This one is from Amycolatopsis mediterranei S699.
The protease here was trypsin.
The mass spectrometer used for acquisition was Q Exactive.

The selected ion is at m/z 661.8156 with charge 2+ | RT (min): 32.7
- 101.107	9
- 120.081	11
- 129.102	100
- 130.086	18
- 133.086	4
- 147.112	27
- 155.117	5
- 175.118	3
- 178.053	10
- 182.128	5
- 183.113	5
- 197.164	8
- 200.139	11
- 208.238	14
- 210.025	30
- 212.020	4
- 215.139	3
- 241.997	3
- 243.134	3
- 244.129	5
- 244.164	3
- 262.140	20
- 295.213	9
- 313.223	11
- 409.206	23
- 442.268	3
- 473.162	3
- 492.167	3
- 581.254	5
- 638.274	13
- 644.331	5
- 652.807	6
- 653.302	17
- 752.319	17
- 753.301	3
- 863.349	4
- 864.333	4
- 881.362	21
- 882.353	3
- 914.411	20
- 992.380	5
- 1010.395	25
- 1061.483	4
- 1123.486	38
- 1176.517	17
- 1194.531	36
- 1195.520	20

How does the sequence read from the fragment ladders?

The precursor has m/z 661.8156 and charge 2+, which gives a neutral mass of 1321.617 Da.

y ladder, starting at 19.018 for water plus a proton, read from the C-terminus:
y1 147.112: +128.094 = K
y2 262.140: +115.028 = D
y3 409.206: +147.066 = F
y5 581.254: +172.048 = a gap that could be D + G
y6 638.274: +57.020 = G
y7 752.319: +114.045 = N
y8 881.362: +129.043 = E
y9 1010.395: +129.033 = E
y10 1123.486: +113.091 = L/I
y11 1194.531: +71.045 = A
Mass difference, last y ion to MH+: 128.09 = K

b series (read from the N-terminus; start 1.007, a proton):
b2 200.139: +199.132 = a gap that could be A + K
b3 313.223: +113.084 = L/I
b4 442.268: +129.045 = E
b ion 914.411: +472.143 = a gap that this step does not resolve
b ion 1061.483: +147.072 = F
b ion 1176.517: +115.034 = D
What remains between the final b ion and the whole peptide (MH+, less water)? 128.10 = K

These steps get as far as KALEENG<172.048>FDK, leaving the gaps open. Each L may be isoleucine.

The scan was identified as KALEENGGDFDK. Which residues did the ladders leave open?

- GD: calculated 172.048, observed 172.048
Peptide mass: 1321.615 Da (calculated).

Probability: 99%
Annotation: 129.102 y1-H2O; 1123.486 y10; 1194.531 y11; 147.112 y1; 1010.395 y9; 409.206 y3; 881.362 y8; 914.411 b9; 262.140 y2; 130.086 y1-NH3; 1176.517 b11; 752.319 y7; 653.302 precursor-NH3++; 638.274 y6; 313.223 b3; 200.139 b2; 120.081 imm(F); 295.213 b3-H2O; 101.107 a1; 652.807 precursor-H2O++; 992.380 y9-H2O; 581.254 y5; 244.129 y2-H2O; 182.128 b2-H2O; 183.113 b2-NH3; 863.349 y8-H2O; 864.333 y8-NH3; 1061.483 b10; 442.268 b4; 215.139 int(LE-CO); 243.134 int(LE)